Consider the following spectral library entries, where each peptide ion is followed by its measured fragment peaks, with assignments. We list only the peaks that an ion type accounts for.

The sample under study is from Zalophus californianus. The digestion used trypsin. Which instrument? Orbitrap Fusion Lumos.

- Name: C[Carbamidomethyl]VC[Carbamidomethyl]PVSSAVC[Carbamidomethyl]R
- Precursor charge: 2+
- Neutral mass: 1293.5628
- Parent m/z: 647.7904
133.043  18.0 <a1>,
175.120  10.5 <y1>,
232.113  78.0 <a2>,
260.108  38.6 <b2>,
357.161  10.2 <internal-VC[Carbamidomethyl]P>,
420.139  17.8 <b3>,
438.226  4.0 <y8++>,
505.255  4.1 <y4>,
509.237  4.3 <y9-H2O++>,
518.242  5.3 <y9++>,
518.744  6.4 <y9++ 13C>,
592.290  10.8 <y5>,
679.322  31.1 <y6>,
778.391  12.6 <y7>,
858.424  4.8 <y8-NH3>,
875.444  100.0 <y8>,
1018.459  5.6 <y9-NH3>,
1035.475  46.3 <y9>
Posterior probability: 99%

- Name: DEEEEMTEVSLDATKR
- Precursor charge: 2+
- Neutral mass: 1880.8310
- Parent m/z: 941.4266
173.128  7.0 <internal-SL-CO>,
175.119  36.9 <y1>,
201.125  5.0 <internal-SL>,
213.088  8.0 <internal-TE-H2O>,
217.082  32.1 <a2>,
231.098  9.2 <internal-TE>,
241.081  19.8 <internal-EE-H2O>,
245.077  54.1 <b2>,
259.092  34.8 <internal-EE>,
286.185  5.4 <y2-NH3>,
356.109  10.1 <b3-H2O>,
370.124  14.3 <internal-EEE-H2O>,
374.120  45.1 <b3>,
388.134  21.4 <internal-EEE>,
404.264  6.4 <y3>,
475.300  44.2 <y4>,
485.153  10.0 <b4-H2O>,
503.162  28.3 <b4>,
590.329  22.3 <y5>,
614.198  10.0 <b5-H2O>,
632.201  20.5 <b5>,
703.412  13.4 <y6>,
790.442  96.1 <y7>,
889.508  71.5 <y8>,
1018.551  58.4 <y9>,
1119.598  100.0 <y10>,
1250.639  61.9 <y11>,
1508.723  17.7 <y13>
Posterior probability: 99%

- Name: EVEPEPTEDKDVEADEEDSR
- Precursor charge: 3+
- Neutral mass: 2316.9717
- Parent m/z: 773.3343
175.119  17.9 <y1>,
181.096  7.8 <internal-PT-H2O>,
199.107  48.3 <internal-PT>,
201.123  93.4 <a2>,
209.092  8.5 <internal-EP-H2O>,
211.107  27.6 <b2-H2O>,
227.102  48.9 <internal-EP>,
229.118  30.5 <b2>,
262.151  88.7 <y2>,
310.139  12.0 <internal-EPT-H2O>,
328.152  10.6 <internal-EPT>,
377.179  9.8 <y3>,
443.178  24.8 <internal-PTED>,
506.219  15.0 <y4>,
571.271  11.4 <internal-PTEDK>,
635.263  40.2 <y5>,
750.292  29.3 <y6>,
810.343  7.5 <y14-H2O++>,
819.344  8.6 <y14++>,
819.844  11.7 <y14++ 13C>,
821.326  48.1 <y7>,
858.865  12.7 <y15-H2O++>,
859.359  19.1 <y15-NH3++>,
867.869  72.2 <y15++>,
868.370  100.0 <y15++ 13C>,
950.369  51.1 <y8>,
980.914  16.8 <y17++>,
981.414  38.7 <y17++ 13C>,
1036.422  7.8 <y18-H2O++>,
1049.438  32.1 <y9>,
1164.466  38.9 <y10>,
1292.556  24.3 <y11>,
1407.585  11.9 <y12>,
1536.618  7.2 <y13>,
1734.714  6.5 <y15>
Posterior probability: 99%

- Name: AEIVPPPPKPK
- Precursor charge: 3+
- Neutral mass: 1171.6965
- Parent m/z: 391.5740
129.103  100.0 <y1-H2O>,
130.087  29.0 <y1-NH3>,
147.113  45.5 <y1>,
173.093  46.4 <a2>,
201.088  33.4 <b2>,
226.156  25.1 <y2-H2O>,
244.167  40.2 <y2>,
275.174  13.1 <y5-NH3++>,
283.688  8.6 <y5++>,
314.173  20.3 <b3>,
323.210  28.8 <internal-PPK>,
332.215  30.6 <y6++>,
372.227  13.1 <y7-NH3++>,
380.742  23.7 <y7++>,
413.242  12.3 <b4>,
420.263  10.2 <internal-PPPK>,
469.316  22.4 <y4>,
566.370  76.7 <y5>,
663.422  42.7 <y6>,
760.476  15.4 <y7>
Posterior probability: 99%

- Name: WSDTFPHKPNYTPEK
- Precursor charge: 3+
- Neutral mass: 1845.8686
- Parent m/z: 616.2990
159.092  100.0 <imm. W>,
304.116  11.2 <internal-SDT>,
363.216  25.7 <internal-PHK>,
373.210  63.7 <y3>,
474.255  11.7 <y4>,
476.216  10.2 <internal-PNYT>,
557.292  17.8 <y9++>,
605.817  46.9 <y10++>,
610.627  13.5 <p-NH3+++>,
729.870  11.0 <y12++>,
830.904  31.6 <y14++>,
848.418  89.4 <y7>,
976.505  40.1 <y8>,
1210.624  22.1 <y10>
Posterior probability: 99%

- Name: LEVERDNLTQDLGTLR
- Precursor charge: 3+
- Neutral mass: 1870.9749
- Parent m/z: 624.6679
175.120  28.0 <y1>,
215.140  70.6 <a2>,
230.115  6.5 <internal-TQ>,
243.135  54.3 <b2>,
244.094  6.4 <internal-QD>,
271.178  7.9 <y2-NH3>,
288.206  6.3 <y2>,
345.143  9.1 <internal-TQD>,
389.253  6.6 <y3>,
392.721  8.6 <y7-H2O++>,
446.275  68.2 <y4>,
559.360  92.2 <y5>,
674.387  81.6 <y6>,
701.379  11.6 <y12++>,
742.378  9.2 <b6>,
757.392  7.1 <y13-NH3++>,
765.902  18.8 <y13++>,
785.421  26.7 <y7-NH3>,
802.446  77.3 <y7>,
806.429  8.9 <y14-H2O++>,
806.927  23.4 <y14-NH3++>,
815.435  100.0 <y14++>,
828.424  17.4 <a7>,
839.400  6.8 <b7-NH3>,
856.422  70.3 <b7>,
870.951  12.2 <y15-H2O++>,
871.451  23.7 <y15-NH3++>,
879.957  37.1 <y15++>,
880.459  45.9 <y15++ 13C>,
903.493  45.9 <y8>,
941.507  28.7 <a8>,
969.504  32.7 <b8>,
1042.553  6.0 <a9>,
1052.540  16.0 <b9-H2O>,
1070.548  14.3 <b9>,
1313.635  10.1 <b11>,
1314.639  10.8 <b11 13C>
Posterior probability: 99%